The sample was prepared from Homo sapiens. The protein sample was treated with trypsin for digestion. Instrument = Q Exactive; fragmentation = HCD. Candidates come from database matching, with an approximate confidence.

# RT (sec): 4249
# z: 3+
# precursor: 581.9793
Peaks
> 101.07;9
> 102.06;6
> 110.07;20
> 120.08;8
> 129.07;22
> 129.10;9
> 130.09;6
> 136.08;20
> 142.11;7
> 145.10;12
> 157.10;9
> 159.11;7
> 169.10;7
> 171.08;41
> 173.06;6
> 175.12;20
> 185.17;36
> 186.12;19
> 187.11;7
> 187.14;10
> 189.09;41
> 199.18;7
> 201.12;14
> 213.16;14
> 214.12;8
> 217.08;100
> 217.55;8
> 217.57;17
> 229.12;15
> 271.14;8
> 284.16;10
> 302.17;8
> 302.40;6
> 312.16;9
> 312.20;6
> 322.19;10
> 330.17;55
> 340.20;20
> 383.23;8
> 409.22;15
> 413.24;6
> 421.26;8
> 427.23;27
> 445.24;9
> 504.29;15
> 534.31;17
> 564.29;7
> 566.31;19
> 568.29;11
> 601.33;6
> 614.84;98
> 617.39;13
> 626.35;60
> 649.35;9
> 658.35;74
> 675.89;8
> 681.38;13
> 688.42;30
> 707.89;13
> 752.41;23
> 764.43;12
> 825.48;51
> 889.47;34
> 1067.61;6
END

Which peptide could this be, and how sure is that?
TDLVSPK[GG]HALM[Oxidation]VFR (almost certain)

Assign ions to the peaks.
110.07 = Imm-H, 120.08 = Imm-F, 159.11 = VS-CO internal, 169.10 = VS-H2O internal, 175.12 = y1, 185.17 = LV-CO internal, 187.11 = VS internal, 189.09 = a2, 201.12 = DL-CO internal, 213.16 = LV internal, 217.08 = b2, 229.12 = DL internal, 284.16 = VSP internal, 302.17 = a3, 312.16 = b3-H2O, 312.20 = PK[GG]-CO internal, 322.19 = y2, 330.17 = b3, 340.20 = PK[GG] internal, 409.22 = SPK[GG]-H2O internal, 413.24 = y7-CH4SO++, 421.26 = y3, 427.23 = SPK[GG] internal, 445.24 = y7++, 504.29 = y4-CH4SO, 534.31 = y8-CH4SO++, 564.29 = SPK[GG]H internal, 566.31 = y8++, 568.29 = y4, 614.84 = y9++, 626.35 = y10-CH4SO++, 649.35 = y10-H2O++, 658.35 = y10++, 675.89 = y11-CH4SO++, 681.38 = y5, 688.42 = y6-CH4SO, 707.89 = y11++, 752.41 = y6, 764.43 = y12++, 825.48 = y7-CH4SO, 889.47 = y7

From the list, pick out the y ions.
y1, y2, y3, y4, y5, y6, y7, y8, y9, y10, y11 and y12.

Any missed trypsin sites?
There are none.

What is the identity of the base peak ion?
Assignment for m/z 217.08: b2, i.e. the first 2 residues (TD), charge 1+.